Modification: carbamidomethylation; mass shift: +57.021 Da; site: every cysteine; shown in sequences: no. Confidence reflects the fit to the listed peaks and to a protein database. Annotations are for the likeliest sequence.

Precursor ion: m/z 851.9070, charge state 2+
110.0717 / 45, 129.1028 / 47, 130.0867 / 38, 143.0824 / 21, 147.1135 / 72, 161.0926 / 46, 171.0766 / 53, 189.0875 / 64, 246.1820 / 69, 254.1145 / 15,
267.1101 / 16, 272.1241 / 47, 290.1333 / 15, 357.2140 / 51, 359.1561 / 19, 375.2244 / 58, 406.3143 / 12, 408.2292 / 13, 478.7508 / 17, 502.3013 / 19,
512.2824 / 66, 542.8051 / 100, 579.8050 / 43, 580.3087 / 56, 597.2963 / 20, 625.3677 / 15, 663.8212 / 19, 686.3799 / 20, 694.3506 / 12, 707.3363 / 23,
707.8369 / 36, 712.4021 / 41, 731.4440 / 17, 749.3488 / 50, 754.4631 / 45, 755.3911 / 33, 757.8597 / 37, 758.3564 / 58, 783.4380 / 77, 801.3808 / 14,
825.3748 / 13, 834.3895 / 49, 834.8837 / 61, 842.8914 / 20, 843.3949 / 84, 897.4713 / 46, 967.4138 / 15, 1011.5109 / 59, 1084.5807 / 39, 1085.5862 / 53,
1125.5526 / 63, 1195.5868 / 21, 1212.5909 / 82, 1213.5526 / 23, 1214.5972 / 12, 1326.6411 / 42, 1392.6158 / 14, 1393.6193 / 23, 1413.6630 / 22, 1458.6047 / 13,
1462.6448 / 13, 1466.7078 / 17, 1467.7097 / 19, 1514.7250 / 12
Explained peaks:
147.1135,y1
246.1820,y2
375.2244,y3
512.2824,y4
625.3677,y5
712.4021,y6
783.4380,y7
897.4713,y8
1011.5109,y9
1125.5526,y10
1212.5909,y11
1326.6411,y12
663.8212,y12++
1413.6630,y13
707.3363,y13++
1514.7250,y14
757.8597,y14++
801.3808,y15++
189.0875,b2
290.1333,b3
129.1028,y1-H2O
130.0867,y1-NH3
357.2140,y3-H2O
1195.5868,y11-NH3
749.3488,y14-NH3++
171.0766,b2-H2O
272.1241,b3-H2O
359.1561,b4-H2O
161.0926,a2
842.8914,prec-H2O++
843.3949,prec-NH3++
267.1101,internal-HE
110.0717,imm(H)
707.8369,y13++ isotope
758.3564,y14++ isotope
Rank 1: TSTSNSNNNASLHEVK (99%)
PTMs: none
Chemical formula: C67H111N23O29
Theoretical neutral mass: 1701.7918 Da
Mass error: +4.5 ppm
Intensity explained: 65%
Backbone bonds with an ion: 15 of 15
Protein's organism: Homo sapiens
Order taken from the database: none

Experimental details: The sample originates from Homo sapiens. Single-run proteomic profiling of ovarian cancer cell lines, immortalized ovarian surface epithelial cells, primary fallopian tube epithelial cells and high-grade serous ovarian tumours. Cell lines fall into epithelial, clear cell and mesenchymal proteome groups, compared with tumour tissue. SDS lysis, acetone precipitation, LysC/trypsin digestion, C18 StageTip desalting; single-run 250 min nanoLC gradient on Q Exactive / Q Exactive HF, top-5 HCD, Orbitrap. Sample details: material: cell line; strain: IGROV1. Digestion was done with trypsin. These are HCD spectra.